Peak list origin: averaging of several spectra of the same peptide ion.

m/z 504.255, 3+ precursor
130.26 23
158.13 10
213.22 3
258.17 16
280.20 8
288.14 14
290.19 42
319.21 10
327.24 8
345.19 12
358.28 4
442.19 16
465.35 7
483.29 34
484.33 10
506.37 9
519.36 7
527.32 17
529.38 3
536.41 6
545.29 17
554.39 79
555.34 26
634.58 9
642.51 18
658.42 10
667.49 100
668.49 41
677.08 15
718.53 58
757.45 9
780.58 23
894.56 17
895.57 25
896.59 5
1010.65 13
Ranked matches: {"ASLGGDDDLLAHAQK": "99%"}
Modifications: none; Elemental formula: C63H103N19O24; Monoisotopic mass: 1509.7423 Da; Bond coverage: 7 of 14; Order taken from the database: A1-S2, L3-D6, H12-K15
Fragment ions:
ion	m/z
y4	483.29
y5	554.39
y6	667.49
y7	780.58
y8	895.57
y9	1010.65
y13(2+)	677.08
y1-NH3	130.26
y2-NH3	258.17
y4-H2O	465.35
y5-H2O	536.41
a5	358.28
y4 13C	484.33
y5 13C	555.34
y6 13C	668.49
y8 13C	896.59

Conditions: Sample: Zea mays. Fragmentation | HCD. The fragment scans are low resolution (about ±0.5 m/z).